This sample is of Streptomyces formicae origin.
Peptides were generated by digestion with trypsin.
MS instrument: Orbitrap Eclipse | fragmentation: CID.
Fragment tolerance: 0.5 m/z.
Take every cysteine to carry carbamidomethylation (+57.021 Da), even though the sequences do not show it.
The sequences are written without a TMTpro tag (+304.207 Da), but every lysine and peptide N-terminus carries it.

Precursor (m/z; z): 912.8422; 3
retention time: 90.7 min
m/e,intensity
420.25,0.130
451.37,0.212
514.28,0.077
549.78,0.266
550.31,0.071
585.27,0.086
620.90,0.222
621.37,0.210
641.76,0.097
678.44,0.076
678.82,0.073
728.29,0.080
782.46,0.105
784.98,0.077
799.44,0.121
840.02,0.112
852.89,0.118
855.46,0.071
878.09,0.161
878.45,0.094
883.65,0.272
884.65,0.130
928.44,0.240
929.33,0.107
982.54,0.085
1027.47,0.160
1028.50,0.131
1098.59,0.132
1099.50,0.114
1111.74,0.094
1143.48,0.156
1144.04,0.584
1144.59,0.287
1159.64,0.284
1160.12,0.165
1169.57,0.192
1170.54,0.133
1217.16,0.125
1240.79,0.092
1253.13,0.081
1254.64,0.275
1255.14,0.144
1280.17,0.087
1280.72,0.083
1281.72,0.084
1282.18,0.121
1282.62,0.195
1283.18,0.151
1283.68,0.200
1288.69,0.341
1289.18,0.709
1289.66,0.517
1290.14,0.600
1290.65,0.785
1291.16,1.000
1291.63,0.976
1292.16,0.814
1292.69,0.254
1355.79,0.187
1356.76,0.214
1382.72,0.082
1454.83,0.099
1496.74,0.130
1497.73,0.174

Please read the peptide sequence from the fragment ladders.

The precursor's neutral mass is 2735.505 Da, given m/z 912.8422 and charge 3+.

The y series is read from the C-terminus and starts from water plus a proton (19.018):
y1 451.37: +432.35 = K(+304.21)
y2 883.65: +432.28 = K(+304.21)
y4 1111.74: +228.09 = a gap consistent with D + L/I, or E + V, or M + P, or N + N
y5 1240.79: +129.05 = E
y6 1355.79: +115.00 = D
y7 1454.83: +99.04 = V
From the last y ion to the whole peptide (MH+): 1281.68 = an unread stretch

b ladder from the N-terminus, baseline proton = 1.007:
b1 420.25: +419.24 = D with the terminal +304.21
b(n) 799.44: +379.19 = an unread stretch
b(n) 928.44: +129.00 = E
b(n) 1027.47: +99.03 = V
b(n) 1098.59: +71.12 = A
b(n) 1169.57: +70.98 = A
b(n) 1282.62: +113.05 = L/I
b(n) 1496.74: +214.12 = a gap consistent with D + V, or L/I + T

These singly charged ions give only part of the sequence: D[379.19 Da]EVAALVDE[228.09 Da]KK. L = Leu or Ile.

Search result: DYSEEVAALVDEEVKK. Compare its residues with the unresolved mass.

YSE accounts for the 379.19 gap (calc. 379.138).
EV accounts for the 228.09 gap (calc. 228.111).
Peptide mass: 2735.505 Da (calculated).

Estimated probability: 99%
Annotated peaks: 420.25 -> b1, 451.37 -> y1, 514.28 -> b6++, 585.27 -> b8++, 620.90 -> y5++, 641.76 -> b9++, 678.44 -> y6++, 728.29 -> y7++, 784.98 -> y8++, 799.44 -> b4, 855.46 -> y10++, 878.09 -> b13++, 883.65 -> y2, 884.65 -> y2 13C, 928.44 -> b5, 929.33 -> b5 13C, 1027.47 -> b6, 1028.50 -> b6 13C, 1098.59 -> b7, 1099.50 -> b7 13C, 1111.74 -> y4, 1144.04 -> b15++, 1159.64 -> y15++, 1169.57 -> b8, 1170.54 -> b8 13C, 1240.79 -> y5, 1282.62 -> b9, 1355.79 -> y6, 1454.83 -> y7, 1496.74 -> b11